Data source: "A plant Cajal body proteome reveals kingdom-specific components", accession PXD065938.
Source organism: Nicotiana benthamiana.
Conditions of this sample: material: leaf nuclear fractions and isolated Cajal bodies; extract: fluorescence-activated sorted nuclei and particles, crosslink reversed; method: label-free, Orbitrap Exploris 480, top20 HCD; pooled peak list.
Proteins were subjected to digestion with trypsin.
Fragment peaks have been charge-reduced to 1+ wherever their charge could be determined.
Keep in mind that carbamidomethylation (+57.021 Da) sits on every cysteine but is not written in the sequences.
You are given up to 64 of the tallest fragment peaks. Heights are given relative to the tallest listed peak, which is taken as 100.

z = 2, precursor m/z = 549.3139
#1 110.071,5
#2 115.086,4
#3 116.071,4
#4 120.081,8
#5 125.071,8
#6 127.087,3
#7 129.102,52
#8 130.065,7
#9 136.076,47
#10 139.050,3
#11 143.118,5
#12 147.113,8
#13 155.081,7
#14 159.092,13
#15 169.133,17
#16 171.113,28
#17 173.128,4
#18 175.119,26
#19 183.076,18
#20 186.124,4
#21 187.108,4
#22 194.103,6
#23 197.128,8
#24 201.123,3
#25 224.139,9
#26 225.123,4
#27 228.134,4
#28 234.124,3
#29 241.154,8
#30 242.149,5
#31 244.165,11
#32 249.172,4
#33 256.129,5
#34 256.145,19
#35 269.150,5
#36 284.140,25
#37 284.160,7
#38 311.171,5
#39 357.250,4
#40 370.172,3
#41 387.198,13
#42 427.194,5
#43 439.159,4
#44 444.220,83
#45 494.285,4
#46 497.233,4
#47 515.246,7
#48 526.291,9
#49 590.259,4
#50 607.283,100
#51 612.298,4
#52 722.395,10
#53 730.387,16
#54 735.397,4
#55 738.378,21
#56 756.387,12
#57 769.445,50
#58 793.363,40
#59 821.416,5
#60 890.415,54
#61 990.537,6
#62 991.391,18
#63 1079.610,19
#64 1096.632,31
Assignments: 147.113 [y1], 244.165 [y2], 357.250 [y3], 769.445 [y7], 129.102 [y1-H2O], 183.076 [b2-H2O], 311.171 [b3-H2O], 116.071 [a1]
Sequences that fit:
#1 [+42.0106]-TGKPSLDLPK	35%